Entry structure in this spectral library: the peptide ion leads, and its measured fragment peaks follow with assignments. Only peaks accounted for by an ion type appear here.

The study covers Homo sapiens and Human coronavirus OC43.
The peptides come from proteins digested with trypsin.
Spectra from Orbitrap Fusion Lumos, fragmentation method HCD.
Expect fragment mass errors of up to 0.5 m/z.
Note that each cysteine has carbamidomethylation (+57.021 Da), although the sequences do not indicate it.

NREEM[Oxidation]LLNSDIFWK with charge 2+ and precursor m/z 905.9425
147.08(14.23) (y1)
159.01(26.68) (Imm-W)
315.17(5.78) (y2-H2O)
316.16(8.96) (y2-NH3)
333.23(27.38) (y2)
383.20(8.04) (b3-NH3)
480.18(19.65) (y3)
593.16(6.36) (y4)
708.21(5.11) (y5)
789.28(5.10) (b6)
874.45(100.00) (a7)
897.81(37.01) (precursor-NH3^2)
902.25(7.14) (b7)
1218.36(11.16) (b10)
1331.52(7.15) (b11)
1478.64(10.20) (b12)
Chance of being right: 99%